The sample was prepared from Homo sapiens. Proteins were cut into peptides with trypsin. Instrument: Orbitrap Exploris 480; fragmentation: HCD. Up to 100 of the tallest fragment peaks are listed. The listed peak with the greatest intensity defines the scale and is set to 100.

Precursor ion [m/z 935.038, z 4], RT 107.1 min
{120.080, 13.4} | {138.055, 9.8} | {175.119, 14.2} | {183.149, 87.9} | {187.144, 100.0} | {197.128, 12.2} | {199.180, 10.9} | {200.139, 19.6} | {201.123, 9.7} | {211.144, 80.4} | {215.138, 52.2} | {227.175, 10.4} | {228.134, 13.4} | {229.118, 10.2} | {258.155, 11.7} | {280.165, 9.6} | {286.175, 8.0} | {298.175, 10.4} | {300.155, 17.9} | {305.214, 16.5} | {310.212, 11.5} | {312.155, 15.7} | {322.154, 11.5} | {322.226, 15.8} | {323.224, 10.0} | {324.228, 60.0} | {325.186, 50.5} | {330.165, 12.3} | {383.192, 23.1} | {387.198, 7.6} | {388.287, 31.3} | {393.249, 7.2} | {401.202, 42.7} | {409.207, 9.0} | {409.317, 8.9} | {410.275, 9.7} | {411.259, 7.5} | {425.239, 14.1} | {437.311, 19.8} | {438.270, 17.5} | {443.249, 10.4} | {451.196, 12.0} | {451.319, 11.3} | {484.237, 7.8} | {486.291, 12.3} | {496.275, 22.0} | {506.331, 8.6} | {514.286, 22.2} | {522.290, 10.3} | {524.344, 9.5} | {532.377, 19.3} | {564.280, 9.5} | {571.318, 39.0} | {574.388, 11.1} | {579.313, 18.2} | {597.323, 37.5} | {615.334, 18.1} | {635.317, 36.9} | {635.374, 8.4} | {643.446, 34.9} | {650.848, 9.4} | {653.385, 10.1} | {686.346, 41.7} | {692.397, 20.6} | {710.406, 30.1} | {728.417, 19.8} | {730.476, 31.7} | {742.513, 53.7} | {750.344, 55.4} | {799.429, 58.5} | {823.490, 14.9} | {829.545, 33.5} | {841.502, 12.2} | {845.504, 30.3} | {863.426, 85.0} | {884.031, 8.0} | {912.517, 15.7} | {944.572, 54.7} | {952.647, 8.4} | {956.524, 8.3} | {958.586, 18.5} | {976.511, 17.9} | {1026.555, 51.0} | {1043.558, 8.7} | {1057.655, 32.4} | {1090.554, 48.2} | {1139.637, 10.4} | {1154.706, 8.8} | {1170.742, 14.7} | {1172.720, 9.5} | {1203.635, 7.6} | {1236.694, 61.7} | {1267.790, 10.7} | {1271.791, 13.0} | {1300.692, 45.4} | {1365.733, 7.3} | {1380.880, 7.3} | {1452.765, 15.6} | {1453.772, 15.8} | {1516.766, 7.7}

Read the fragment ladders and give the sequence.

The precursor ion (m/z 935.038, charge 4+) has a neutral mass of 3736.123 Da.

Starting from water plus a proton (19.018), the y series reads from the C-terminus:
y1 175.119: +156.101 = R
y2 322.154: +147.035 = M(+15.99)
y3 451.196: +129.042 = E
y4 564.280: +113.084 = L/I
y5 635.317: +71.037 = A
y6 750.344: +115.027 = D
y7 863.426: +113.082 = L/I
y8 976.511: +113.085 = L/I
y9 1090.554: +114.043 = N
y10 1203.635: +113.081 = L/I
y11 1300.692: +97.057 = P
y13 1516.766: +216.074 = maybe D + T, or E + S; order not shown
Last y ion to whole peptide (MH+): 2220.36 = residues left unassigned

b ladder (N-terminus first), start = proton (1.007):
b2 215.138: +214.131 = maybe L/I + T; order not shown
b3 286.175: +71.037 = A
b4 401.202: +115.027 = D
b5 514.286: +113.084 = L/I
b6 615.334: +101.048 = T
b7 728.417: +113.083 = L/I
b8 841.502: +113.085 = L/I
b9 956.524: +115.022 = D
b10 1043.558: +87.034 = S

b 1043.558 plus y 1516.766 differs from the neutral mass plus two protons by 1177.81 = residues left unassigned

These steps get as far as [214.131]ADLTLLDS[1177.81][216.074]PLNLLDALEM(+15.99)R, leaving the gaps open. Mass does not tell L from I, so L stands for either.

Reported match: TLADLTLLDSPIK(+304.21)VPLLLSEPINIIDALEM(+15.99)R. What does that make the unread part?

Gap 214.131 -> TL (214.132)
Gap 1177.81 -> PIK(+304.21)VPLLL (1177.812)
Gap 216.074 -> SE (216.075)
Total: 3736.127 Da calculated, 3736.123 Da from the precursor.

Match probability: 0.99
Fragment matches:
y1 175.119
y2 322.154
y3 451.196
y4 564.280
y5 635.317
y6 750.344
y7 863.426
y8 976.511
y9 1090.554
y10 1203.635
y11 1300.692
y11^2 650.848
y13 1516.766
b2 215.138
b3 286.175
b4 401.202
b5 514.286
b6 615.334
b7 728.417
b8 841.502
b9 956.524
b10 1043.558
b19^2 1154.706
y2-CH4SO 258.155
y3-CH4SO 387.198
y5-CH4SO 571.318
y6-CH4SO 686.346
y7-CH4SO 799.429
y8-CH4SO 912.517
y9-CH4SO 1026.555
y10-CH4SO 1139.637
y11-CH4SO 1236.694
y12-CH4SO 1365.733
y13-CH4SO 1452.765
b2-H2O 197.128
b4-H2O 383.192
b5-H2O 496.275
b6-H2O 597.323
b7-H2O 710.406
b8-H2O 823.490
b14-H2O^2 884.031
a2 187.144
a5 486.291
int SPI-H2O 280.165
int SPI 298.175
int LAD 300.155
int VPL 310.212
int DLT-H2O 312.155
int PLL 324.228
int PIN 325.186
int DLT 330.165
int PLLL 437.311
int PINI 438.270
int DLTL 443.249
int PLLLS 524.344
int PIK(+304.21) 643.446
int PLLLSE 653.385
int SPIK(+304.21) 730.476
int PIK(+304.21)V 742.513
int PIK(+304.21)VPL 952.647
intact tag 305.214
y13-CH4SO+i 1453.772